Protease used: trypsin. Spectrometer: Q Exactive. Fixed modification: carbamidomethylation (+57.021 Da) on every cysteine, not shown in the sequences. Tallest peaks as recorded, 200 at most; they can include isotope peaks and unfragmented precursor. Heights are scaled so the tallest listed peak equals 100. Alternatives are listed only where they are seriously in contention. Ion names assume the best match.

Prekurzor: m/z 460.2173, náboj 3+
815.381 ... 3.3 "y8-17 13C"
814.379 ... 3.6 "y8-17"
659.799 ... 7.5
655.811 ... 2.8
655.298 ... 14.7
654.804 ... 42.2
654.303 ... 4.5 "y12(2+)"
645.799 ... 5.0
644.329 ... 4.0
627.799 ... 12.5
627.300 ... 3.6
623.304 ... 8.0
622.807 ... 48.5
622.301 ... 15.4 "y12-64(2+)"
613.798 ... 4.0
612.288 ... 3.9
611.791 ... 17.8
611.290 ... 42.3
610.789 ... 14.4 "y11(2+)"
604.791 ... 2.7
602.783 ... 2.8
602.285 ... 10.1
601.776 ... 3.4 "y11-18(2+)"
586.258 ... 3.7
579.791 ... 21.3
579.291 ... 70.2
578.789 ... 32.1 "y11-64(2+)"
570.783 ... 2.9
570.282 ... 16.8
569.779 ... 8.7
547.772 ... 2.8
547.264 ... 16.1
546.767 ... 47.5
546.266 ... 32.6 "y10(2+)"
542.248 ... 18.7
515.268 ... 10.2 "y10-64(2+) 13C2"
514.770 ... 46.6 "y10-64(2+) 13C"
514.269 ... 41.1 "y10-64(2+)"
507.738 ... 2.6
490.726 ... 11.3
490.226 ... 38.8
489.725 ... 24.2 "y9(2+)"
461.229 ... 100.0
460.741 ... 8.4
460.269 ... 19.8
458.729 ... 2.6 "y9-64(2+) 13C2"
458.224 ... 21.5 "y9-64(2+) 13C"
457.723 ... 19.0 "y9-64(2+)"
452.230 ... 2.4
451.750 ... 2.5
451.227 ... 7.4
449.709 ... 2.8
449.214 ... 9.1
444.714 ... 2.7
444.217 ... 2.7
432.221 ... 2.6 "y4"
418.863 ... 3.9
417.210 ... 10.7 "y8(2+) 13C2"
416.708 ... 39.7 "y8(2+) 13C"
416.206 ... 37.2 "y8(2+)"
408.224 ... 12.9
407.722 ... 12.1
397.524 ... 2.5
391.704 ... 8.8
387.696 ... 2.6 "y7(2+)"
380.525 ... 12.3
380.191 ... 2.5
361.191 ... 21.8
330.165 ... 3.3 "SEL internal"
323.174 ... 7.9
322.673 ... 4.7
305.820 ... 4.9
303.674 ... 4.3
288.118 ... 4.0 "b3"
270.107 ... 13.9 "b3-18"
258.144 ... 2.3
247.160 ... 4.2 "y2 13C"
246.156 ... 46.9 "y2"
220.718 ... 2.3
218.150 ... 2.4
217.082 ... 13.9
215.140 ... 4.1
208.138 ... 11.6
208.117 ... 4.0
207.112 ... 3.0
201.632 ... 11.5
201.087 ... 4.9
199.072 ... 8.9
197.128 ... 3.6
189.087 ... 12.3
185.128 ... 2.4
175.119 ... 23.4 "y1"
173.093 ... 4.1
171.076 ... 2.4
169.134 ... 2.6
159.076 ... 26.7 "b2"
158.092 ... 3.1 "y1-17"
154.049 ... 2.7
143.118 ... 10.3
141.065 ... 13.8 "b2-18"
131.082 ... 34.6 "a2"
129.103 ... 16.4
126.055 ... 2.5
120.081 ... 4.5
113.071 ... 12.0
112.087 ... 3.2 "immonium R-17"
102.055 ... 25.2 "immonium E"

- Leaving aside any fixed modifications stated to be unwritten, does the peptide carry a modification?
  Yes, this peptide carries oxidation on M5.

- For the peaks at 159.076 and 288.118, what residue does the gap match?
  Subtraction gives 129.042, which matches the residue mass of glutamate (E) (129.043).

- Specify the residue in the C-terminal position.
  The residue is arginine (R).

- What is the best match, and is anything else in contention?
  ASELM(ox)GGERGEAR
Estimated confidence: almost certain

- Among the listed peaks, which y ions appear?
  y1, y2, y4, y7, y8, y9, y10, y11 and y12.